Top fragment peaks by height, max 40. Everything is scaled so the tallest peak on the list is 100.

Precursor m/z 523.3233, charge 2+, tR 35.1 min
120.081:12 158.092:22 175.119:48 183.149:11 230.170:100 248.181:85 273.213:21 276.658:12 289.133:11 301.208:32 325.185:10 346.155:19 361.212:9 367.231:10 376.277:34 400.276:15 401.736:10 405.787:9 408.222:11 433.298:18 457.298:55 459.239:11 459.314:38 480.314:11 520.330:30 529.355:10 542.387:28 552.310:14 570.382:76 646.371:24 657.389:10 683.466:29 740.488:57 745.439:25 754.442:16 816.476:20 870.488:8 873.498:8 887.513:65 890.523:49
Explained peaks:
y1-NH3 158.092
y1 175.119
whole tag 230.170
a1 273.213
y2-NH3 289.133
b1 301.208
y3-NH3 346.155
b2 400.276
b3 457.298
y4-NH3 459.239
a4 542.387
b4 570.382
y6 646.371
b5 683.466
b6 740.488
y7 745.439
Peptide: (+229.16)-AVGLLGMR
ID confidence: 0.99
Modifications: a TMT 6/10/11-plex tag on the N-terminus
Monoisotopic mass: 1044.6317 Da
Intensity explained: 53%
Backbone bonds with an ion: 7 of 7
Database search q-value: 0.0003
Protein match: IQ motif and SEC7 domain-containing protein 3 (Iqsec3, Q76M68)
Location: 924-931
Protein's organism: Rattus norvegicus
Neutral mass: 1044.632 Da
Stretches of unproven order: none

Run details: Species sampled: Rattus norvegicus. The proteins had been digested by trypsin. Instrument: Orbitrap Fusion (fragmentation by HCD).